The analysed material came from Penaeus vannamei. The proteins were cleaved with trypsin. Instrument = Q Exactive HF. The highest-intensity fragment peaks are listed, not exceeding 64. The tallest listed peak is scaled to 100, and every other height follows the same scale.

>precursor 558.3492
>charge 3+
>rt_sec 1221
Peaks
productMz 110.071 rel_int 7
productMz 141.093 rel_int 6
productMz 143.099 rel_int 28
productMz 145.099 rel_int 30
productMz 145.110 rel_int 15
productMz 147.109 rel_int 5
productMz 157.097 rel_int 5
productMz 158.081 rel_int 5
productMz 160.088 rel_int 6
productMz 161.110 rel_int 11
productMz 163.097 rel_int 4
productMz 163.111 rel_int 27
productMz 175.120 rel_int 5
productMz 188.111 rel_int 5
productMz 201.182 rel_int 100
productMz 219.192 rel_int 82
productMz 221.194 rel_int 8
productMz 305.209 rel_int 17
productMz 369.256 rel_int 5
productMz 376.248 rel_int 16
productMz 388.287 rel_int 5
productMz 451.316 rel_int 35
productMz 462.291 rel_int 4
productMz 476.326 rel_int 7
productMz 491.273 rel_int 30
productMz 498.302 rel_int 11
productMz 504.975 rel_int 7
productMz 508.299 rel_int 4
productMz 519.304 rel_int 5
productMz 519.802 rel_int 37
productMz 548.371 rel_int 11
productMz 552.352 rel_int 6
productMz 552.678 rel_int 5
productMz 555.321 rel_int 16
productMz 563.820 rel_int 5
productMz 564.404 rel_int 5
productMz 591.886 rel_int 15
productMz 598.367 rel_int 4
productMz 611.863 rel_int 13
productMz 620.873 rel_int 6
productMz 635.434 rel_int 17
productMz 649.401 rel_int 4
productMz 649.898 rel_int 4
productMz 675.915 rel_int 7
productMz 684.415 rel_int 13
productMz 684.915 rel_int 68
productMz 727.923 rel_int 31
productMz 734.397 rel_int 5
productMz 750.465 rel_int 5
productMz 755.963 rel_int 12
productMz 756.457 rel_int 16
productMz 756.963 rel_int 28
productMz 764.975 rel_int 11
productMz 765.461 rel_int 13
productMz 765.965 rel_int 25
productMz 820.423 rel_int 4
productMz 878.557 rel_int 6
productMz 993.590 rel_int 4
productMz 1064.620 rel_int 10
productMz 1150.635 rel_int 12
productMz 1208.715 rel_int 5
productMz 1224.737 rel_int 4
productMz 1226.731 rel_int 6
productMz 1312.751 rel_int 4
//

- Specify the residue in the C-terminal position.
  Lysine, written K.

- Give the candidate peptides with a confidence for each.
  (itraq8)-EGK(itraq8)DAIK(itraq8)
Posterior probability: 98%

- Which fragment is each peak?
  451.316 y1 | 564.404 y2 | 635.434 y3 | 750.465 y4 | 591.886 y5++ | 491.273 b2 | 462.291 b3++ | 519.802 b4++ | 555.321 b5++ | 611.863 b6++ | 552.352 p-H2O+++ | 552.678 p-NH3+++ | 305.209 tag ion